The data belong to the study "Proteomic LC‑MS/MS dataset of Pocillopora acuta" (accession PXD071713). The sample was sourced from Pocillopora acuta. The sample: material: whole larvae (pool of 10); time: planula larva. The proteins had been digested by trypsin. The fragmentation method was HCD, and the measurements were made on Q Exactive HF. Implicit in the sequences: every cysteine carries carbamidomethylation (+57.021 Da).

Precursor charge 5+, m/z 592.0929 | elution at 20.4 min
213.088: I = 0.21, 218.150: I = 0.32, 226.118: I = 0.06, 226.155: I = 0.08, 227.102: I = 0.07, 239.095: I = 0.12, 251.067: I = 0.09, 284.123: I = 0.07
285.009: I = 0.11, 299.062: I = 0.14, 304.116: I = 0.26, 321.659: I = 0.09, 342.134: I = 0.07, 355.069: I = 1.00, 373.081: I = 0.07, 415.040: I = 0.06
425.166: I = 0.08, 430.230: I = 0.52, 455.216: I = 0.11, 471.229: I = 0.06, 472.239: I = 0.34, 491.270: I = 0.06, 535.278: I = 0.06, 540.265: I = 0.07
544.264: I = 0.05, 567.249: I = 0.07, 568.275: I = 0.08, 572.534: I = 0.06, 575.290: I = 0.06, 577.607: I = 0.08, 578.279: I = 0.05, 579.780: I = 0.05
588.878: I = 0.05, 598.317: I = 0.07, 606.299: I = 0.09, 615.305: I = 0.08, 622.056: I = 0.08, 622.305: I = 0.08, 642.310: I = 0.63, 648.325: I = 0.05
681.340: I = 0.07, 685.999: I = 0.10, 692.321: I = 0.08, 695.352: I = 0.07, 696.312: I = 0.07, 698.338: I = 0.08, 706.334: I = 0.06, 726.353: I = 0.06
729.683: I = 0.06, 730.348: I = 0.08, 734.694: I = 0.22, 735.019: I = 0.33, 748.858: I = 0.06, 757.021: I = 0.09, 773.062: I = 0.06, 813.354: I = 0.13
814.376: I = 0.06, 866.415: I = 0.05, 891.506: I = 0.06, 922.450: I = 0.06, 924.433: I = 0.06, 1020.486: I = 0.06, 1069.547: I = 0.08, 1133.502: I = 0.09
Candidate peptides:
1. KIDDPEDKKPEDWDKPQHIPDPDAK (prob. 90%)
PTMs: none | Chemical formula: C130H198N34O45 | Precursor error: +1.0 ppm | Explained intensity: 39% | Measured neutral mass: 2955.428 Da
Peak assignments:
218.150	y2
284.123	internal PDA
321.659	y6^2
425.166	internal PDPD
430.230	y4
455.216	b4-NH3
471.229	b8^2
472.239	b4
491.270	internal KPQH
535.278	b9^2
575.290	b10-NH3^2
598.317	internal PEDKK
642.310	y6
648.325	b11^2
698.338	b6
734.694	b18^3
813.354	b7
924.433	b8-NH3
1069.547	b9